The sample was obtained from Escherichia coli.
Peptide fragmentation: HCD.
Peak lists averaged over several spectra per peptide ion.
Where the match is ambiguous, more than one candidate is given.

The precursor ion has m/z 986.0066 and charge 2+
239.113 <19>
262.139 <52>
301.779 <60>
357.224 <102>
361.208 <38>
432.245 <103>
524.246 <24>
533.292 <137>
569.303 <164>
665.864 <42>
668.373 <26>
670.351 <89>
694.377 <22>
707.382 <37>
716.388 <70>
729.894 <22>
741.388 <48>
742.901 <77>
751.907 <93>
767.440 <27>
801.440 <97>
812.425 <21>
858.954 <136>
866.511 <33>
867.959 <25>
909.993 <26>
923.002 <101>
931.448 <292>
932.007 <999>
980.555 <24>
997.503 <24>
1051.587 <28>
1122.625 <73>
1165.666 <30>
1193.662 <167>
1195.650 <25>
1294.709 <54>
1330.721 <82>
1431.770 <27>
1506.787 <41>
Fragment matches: y2 262.139 | y3 361.208 | y4 432.245 | y5 533.292 | y6 670.351 | y7 741.388 | y8 812.425 | y10 997.503
ID: S[Phospho]IRPDIIVNAAAHTAVDK 90%
Elemental formula: C82H140N25O29P | Intensity explained: 14% | Bond coverage: 8 of 17 | Source protein: dTDP-4-dehydrorhamnose reductase (rfbD, P37760) | Location: 52-69 | Protein's organism: Escherichia coli